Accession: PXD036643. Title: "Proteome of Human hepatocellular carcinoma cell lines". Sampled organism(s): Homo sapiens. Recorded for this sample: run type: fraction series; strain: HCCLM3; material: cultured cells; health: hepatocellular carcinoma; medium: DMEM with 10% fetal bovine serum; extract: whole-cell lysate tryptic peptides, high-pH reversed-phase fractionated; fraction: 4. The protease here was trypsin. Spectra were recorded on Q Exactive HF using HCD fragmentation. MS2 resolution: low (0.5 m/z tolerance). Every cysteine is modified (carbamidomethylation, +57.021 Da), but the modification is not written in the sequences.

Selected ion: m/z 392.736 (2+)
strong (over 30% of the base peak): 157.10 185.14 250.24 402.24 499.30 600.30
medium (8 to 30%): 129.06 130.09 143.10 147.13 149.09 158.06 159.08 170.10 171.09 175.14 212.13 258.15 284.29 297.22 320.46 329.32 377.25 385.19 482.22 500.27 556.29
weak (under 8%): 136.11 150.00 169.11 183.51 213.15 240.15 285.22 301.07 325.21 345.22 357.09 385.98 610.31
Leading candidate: AITPGGLR
Confidence in the match: 99%
Lower-ranked matches: n/a
Mods: none
Elemental formula: C34H61N11O10
Monoisotopic mass: 783.4603 Da
Backbone bonds with an ion: 5 of 7
Protein match: Serine hydroxymethyltransferase, mitochondrial (SHMT2, P34897)
Organism: Homo sapiens
Neutral mass: 783.457 Da
Peptide ends: one end was not made by the enzyme
Fragment ions: a2 at 157.10; y1 at 175.14; b2 at 185.14; y5^2 at 250.24; a3 at 258.15; y3 at 345.22; y4-17 at 385.19; y4 at 402.24; y5 at 499.30; y5 13C at 500.27; y6 at 600.30; b7 at 610.31